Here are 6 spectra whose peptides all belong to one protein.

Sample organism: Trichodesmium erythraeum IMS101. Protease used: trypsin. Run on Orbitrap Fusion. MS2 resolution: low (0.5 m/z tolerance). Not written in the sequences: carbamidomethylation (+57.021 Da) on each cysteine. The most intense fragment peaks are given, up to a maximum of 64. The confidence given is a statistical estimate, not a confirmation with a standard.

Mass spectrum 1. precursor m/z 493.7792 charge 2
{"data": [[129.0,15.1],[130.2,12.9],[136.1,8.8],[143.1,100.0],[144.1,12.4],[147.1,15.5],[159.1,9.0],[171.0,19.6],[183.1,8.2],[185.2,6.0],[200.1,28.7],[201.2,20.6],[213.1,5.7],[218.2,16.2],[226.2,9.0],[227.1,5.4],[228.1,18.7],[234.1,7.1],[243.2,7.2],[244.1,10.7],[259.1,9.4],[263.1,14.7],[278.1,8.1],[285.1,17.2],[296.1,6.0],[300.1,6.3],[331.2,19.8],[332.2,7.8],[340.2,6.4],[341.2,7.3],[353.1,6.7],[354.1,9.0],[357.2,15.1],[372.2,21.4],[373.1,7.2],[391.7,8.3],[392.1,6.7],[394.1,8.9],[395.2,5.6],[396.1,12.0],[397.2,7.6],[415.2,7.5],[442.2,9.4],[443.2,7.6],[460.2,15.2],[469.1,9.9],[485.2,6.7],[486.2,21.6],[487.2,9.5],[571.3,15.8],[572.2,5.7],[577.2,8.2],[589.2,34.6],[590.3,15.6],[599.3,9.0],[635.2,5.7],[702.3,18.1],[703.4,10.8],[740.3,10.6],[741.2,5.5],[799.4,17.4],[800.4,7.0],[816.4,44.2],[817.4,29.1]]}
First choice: GINIEELAK (99%)
Annotation: 129.0 (y1-H2O), 143.1 (a2), 147.1 (y1), 171.0 (b2), 200.1 (y2-H2O), 218.2 (y2), 285.1 (b3), 331.2 (y3), 442.2 (y4-H2O), 460.2 (y4), 571.3 (y5-H2O), 589.2 (y5), 590.3 (y5 M+1), 702.3 (y6), 703.4 (y6 M+1), 799.4 (y7-NH3), 800.4 (y7-NH3 M+1), 816.4 (y7), 817.4 (y7 M+1)

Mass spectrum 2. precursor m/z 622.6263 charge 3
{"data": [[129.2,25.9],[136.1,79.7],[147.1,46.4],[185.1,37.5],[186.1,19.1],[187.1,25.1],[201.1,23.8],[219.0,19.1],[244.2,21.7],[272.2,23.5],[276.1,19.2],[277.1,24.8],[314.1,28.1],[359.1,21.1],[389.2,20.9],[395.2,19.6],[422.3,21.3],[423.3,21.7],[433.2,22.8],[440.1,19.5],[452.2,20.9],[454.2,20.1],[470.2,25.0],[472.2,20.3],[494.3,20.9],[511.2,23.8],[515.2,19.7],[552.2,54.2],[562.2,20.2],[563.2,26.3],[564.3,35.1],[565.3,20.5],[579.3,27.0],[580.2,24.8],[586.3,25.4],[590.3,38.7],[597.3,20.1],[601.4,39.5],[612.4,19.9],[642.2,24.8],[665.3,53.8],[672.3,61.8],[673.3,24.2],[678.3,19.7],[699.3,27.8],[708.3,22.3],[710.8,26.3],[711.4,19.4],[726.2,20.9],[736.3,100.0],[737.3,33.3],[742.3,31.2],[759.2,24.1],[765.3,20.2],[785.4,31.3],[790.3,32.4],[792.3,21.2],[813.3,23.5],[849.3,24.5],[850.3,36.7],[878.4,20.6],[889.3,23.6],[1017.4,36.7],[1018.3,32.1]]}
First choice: FGDDKYYQIALEM[+15.9949]EK (99%)
Annotation: 136.1 (Y immonium), 147.1 (y1), 187.1 (b2-H2O), 276.1 (y2), 423.3 (y3), 552.2 (y4), 563.2 (b5), 601.4 (b10++), 665.3 (y5), 708.3 (b6-H2O), 726.2 (b6), 736.3 (y6), 737.3 (y6 M+1), 849.3 (y7), 889.3 (b7), 1017.4 (b8)

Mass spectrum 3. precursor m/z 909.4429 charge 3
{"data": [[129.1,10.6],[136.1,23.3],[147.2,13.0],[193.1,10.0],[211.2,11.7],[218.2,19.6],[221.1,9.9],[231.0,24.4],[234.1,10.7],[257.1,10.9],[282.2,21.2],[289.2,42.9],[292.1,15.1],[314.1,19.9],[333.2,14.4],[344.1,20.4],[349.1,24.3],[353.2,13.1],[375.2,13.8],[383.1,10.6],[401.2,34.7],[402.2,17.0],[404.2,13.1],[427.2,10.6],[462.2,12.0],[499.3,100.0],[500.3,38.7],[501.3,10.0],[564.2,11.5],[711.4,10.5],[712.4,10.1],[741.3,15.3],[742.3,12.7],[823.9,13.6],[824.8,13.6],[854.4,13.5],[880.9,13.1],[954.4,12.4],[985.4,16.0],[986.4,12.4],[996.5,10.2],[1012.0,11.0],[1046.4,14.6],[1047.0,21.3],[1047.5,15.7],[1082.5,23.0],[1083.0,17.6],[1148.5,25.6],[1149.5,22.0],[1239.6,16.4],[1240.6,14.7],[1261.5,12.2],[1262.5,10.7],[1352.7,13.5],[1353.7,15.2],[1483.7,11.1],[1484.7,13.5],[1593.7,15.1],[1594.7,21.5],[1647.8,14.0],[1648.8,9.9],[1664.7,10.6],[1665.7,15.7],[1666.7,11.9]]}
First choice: DDLGYAANFLYMLNEREPDPLAAK (99%)
Annotation: 129.1 (y1-H2O), 136.1 (Y immonium), 147.2 (y1), 218.2 (y2), 231.0 (b2), 289.2 (y3), 344.1 (b3), 383.1 (b4-H2O), 401.2 (b4), 499.3 (y5), 500.3 (y5 M+1), 564.2 (b5), 711.4 (y7), 823.9 (y14++), 880.9 (y15++), 954.4 (y16++), 996.5 (y9), 1047.0 (y18++), 1082.5 (y19++), 1239.6 (y11), 1240.6 (y11 M+1), 1352.7 (y12), 1483.7 (y13)

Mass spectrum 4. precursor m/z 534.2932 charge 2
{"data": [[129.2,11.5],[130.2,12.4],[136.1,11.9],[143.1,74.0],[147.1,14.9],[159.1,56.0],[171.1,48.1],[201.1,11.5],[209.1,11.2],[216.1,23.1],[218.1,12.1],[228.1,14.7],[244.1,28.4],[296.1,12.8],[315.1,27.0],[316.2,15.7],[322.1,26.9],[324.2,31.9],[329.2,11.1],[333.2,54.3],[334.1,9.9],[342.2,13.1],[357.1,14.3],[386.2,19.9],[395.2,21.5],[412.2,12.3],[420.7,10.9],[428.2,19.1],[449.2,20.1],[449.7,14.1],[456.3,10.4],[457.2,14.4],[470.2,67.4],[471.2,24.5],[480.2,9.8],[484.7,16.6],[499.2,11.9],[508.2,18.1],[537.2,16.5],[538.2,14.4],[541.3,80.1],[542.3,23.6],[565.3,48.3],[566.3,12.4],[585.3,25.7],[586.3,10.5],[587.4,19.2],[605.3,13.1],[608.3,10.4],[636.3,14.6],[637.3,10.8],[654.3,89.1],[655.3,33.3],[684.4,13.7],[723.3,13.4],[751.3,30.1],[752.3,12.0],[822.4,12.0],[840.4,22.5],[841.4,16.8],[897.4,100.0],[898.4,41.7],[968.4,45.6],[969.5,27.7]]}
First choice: VAGWLAHWK (99%)
Annotation: 129.2 (y1-H2O), 143.1 (a2), 147.1 (y1), 159.1 (W immonium), 171.1 (b2), 228.1 (b3), 315.1 (y2-H2O), 333.2 (y2), 386.2 (a4), 420.7 (y6++), 449.2 (y7++), 470.2 (y3), 471.2 (y3 M+1), 484.7 (y8++), 499.2 (a5), 541.3 (y4), 542.3 (y4 M+1), 654.3 (y5), 655.3 (y5 M+1), 840.4 (y6), 897.4 (y7), 898.4 (y7 M+1), 968.4 (y8), 969.5 (y8 M+1)

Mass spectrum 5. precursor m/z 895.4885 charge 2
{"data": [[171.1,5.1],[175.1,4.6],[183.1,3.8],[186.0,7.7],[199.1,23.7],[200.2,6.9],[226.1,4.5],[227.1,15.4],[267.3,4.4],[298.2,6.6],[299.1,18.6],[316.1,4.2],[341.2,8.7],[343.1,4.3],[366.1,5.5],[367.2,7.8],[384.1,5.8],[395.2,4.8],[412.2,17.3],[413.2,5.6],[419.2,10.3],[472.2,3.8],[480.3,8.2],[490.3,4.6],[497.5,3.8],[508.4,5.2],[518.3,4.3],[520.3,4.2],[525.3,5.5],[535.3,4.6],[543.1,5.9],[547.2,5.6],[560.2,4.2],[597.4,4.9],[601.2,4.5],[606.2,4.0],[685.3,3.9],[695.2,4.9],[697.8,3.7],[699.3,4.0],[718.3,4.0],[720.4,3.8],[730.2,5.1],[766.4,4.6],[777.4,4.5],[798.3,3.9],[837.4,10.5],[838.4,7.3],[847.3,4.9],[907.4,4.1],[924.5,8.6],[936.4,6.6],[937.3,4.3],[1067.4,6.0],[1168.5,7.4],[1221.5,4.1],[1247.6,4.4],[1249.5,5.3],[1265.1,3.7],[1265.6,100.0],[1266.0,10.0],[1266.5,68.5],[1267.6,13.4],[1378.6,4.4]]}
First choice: LLANIPTMVAAFELMR (99%)
Annotation: 175.1 (y1), 199.1 (a2), 227.1 (b2), 298.2 (b3), 384.1 (a4), 395.2 (b4-NH3), 412.2 (b4), 413.2 (b4 M+1), 419.2 (y3), 508.4 (b5-NH3), 525.3 (b5), 695.2 (y5), 766.4 (y6), 837.4 (y7), 838.4 (y7 M+1), 1067.4 (y9), 1168.5 (y10), 1247.6 (y11-H2O), 1265.6 (y11)

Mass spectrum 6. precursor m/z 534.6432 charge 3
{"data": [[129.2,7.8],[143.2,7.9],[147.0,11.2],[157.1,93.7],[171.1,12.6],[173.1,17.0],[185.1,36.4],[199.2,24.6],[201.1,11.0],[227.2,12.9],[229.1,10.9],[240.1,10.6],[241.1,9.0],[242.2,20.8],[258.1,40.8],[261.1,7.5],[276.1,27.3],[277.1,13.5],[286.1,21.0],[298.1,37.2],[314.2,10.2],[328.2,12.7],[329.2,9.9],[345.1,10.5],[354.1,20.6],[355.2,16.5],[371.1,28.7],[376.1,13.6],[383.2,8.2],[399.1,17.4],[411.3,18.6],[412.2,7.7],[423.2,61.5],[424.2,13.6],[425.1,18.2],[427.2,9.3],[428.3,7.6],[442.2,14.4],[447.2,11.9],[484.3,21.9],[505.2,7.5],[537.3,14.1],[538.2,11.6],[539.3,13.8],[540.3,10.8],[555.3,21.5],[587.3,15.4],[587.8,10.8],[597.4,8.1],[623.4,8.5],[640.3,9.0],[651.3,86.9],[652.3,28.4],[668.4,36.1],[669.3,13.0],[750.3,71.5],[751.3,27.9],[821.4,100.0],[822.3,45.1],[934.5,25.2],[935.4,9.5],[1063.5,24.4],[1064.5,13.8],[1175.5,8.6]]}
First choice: AIILQELAVDLFEK (99%)
Annotation: 129.2 (y1-H2O), 147.0 (y1), 157.1 (a2), 185.1 (b2), 258.1 (y2-H2O), 276.1 (y2), 298.1 (b3), 383.2 (a4), 411.3 (y7++ or b4), 423.2 (y3), 424.2 (y3 M+1), 427.2 (b8++), 539.3 (b5), 640.3 (a6), 651.3 (y5), 652.3 (y5 M+1), 668.4 (b6), 669.3 (b6 M+1), 750.3 (y6), 751.3 (y6 M+1), 821.4 (y7), 822.3 (y7 M+1), 934.5 (y8), 935.4 (y8 M+1), 1063.5 (y9), 1064.5 (y9 M+1)

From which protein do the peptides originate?
Citrate synthase (Tery_1580, Q115G4).

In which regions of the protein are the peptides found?
GINIEELAK (36-44), LLANIPTMVAAFELMR (129-144), DDLGYAANFLYMLNEREPDPLAAK (154-177), AIILQELAVDLFEK (273-286), FGDDKYYQIALEMEK (287-301), VAGWLAHWK (343-351).

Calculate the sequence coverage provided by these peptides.
Of 383 residues, they cover 87 (23%).